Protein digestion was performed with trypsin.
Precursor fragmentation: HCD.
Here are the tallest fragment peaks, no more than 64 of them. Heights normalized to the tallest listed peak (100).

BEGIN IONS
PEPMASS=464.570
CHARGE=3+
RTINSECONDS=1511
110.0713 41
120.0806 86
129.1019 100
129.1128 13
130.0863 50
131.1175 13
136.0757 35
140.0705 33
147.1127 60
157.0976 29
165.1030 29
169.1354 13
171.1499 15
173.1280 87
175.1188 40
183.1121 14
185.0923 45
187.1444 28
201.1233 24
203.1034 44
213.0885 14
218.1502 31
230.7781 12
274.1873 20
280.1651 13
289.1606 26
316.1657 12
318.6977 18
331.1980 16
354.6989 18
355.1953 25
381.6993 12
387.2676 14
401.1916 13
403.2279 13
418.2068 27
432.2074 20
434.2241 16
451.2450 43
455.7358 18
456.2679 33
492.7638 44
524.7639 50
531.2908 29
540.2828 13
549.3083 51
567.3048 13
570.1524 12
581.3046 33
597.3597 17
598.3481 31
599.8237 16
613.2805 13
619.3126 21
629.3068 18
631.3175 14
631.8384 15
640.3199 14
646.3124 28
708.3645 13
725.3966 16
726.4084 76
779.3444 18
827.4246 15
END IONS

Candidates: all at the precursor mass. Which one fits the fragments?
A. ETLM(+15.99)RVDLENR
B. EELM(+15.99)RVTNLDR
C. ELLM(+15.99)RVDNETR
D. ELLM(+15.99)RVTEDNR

Answer: A
b and y ions that find a matching peak: 9 for A, 4 for B, 2 for C and 3 for D.

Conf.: very strong
Identified fragments:
549.3083 → y9-CH4SO++
524.7639 → y8++
492.7638 → y8-CH4SO++
203.1034 → a2
451.2450 → y7++
175.1188 → y1
581.3046 → y9++
531.2908 → y4
646.3124 → y5
418.2068 → y3
289.1606 → y2
629.3068 → b5-H2O
631.8384 → y10++
213.0885 → b2-H2O
129.1128 → Imm-R